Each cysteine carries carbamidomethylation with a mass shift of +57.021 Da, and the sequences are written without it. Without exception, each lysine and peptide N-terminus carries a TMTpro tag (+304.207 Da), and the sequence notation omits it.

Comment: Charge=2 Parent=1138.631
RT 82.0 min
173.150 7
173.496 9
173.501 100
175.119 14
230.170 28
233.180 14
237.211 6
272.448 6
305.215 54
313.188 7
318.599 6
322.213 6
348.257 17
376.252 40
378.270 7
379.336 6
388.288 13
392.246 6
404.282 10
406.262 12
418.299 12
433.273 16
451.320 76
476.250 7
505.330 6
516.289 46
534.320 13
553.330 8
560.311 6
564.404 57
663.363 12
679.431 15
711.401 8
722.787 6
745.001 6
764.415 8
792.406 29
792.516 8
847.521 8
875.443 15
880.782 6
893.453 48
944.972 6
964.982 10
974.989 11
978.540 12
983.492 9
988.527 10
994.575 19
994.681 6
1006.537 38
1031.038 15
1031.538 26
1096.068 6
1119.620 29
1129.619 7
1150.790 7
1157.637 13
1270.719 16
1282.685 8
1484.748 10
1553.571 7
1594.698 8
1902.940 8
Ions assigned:
451.32 y1 +K
564.40 y2 +L
679.43 y3 +D
792.52 y4 +I
994.58 y6 +SD
1157.64 y7 +Y
1270.72 y8 +L
376.25 b1 +A
433.27 b2 +G
534.32 b3 +T
663.36 b4 +E
792.41 b5 +E
893.45 b6 +T
1006.54 b7 +I
1119.62 b8 +L
1282.69 b9 +Y
1484.75 b11 +SD
875.44 b6-H2O
988.53 b7-H2O
348.26 a1
764.42 a5
978.54 a7
1129.62 parent-H2O(2+)
305.22 cleaved tag
Match: AGTEETILYSDIDLK, 99%
Mods: only the fixed ones
Molecular formula: C89[13C]14H168N18[15N]4O34
Monoisotopic mass: 2275.2444 Da
Intensity explained: 53%
Protein: Omega-amidase NIT2 (Nit2, Q497B0)
Position in protein: 235-249
Organism: Rattus norvegicus
Neutral mass: 2275.247 Da
Order not shown by the fragments: S10-D11

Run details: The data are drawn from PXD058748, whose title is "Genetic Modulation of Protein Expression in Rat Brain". The biological material was derived from Rattus norvegicus. Experimental condition: material: whole brain. For digestion, trypsin was used. For these measurements the instrument was Orbitrap Fusion and fragmentation was done by HCD.